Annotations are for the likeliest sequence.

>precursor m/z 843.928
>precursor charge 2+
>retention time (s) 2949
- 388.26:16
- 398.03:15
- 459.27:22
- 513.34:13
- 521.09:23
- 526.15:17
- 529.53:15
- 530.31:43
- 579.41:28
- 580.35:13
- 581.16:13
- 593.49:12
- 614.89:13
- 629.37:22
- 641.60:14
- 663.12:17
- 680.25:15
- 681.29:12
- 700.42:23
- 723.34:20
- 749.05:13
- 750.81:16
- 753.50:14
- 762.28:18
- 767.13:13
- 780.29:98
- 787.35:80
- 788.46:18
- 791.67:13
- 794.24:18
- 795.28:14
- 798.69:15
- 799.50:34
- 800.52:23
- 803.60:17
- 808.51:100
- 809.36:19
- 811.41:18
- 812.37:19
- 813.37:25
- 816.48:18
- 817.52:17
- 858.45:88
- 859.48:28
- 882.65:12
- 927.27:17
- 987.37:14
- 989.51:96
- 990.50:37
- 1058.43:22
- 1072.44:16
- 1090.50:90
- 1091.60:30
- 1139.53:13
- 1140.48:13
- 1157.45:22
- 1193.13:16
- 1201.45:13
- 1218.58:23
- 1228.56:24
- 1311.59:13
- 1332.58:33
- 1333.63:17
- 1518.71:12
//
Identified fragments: y_3 388.26; y_4 459.27; y_5 530.31; y_6 629.37; b_7-H2O 680.25; y_7 700.42; y_8 787.35; y_8 13C 788.46; y_16-H2O(2+) 799.50; y_16(2+) 808.51; b_8-NH3 812.37; y_9 858.45; y_9 13C 859.48; b_10 987.37; y_10 989.51; y_10 13C 990.50; b_11 1058.43; y_11 1090.50; y_11 13C 1091.60; b_12-H2O 1139.53; b_12 1157.45; y_12 1218.58; b_13 1228.56; y_13 1332.58; y_13 13C 1333.63; y_15 1518.71
Putative peptide: APGENQTMASAVAALQK
Estimated confidence: very strong
Next best: nothing close
Intensity explained: 58%
Bonds covered: 13 of 16
Protein's organism: Trypanosoma cruzi
Neutral mass: 1685.841 Da

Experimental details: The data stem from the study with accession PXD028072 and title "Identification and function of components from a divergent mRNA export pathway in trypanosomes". The biological source of the sample is Trypanosoma cruzi Dm28c. Recorded for this sample: strain: Dm28c; treatment: pull-down bait TcSub2. The digest was prepared with trypsin. MS instrument: LTQ Orbitrap XL ETD. Fragment m/z values are accurate only to about 0.5.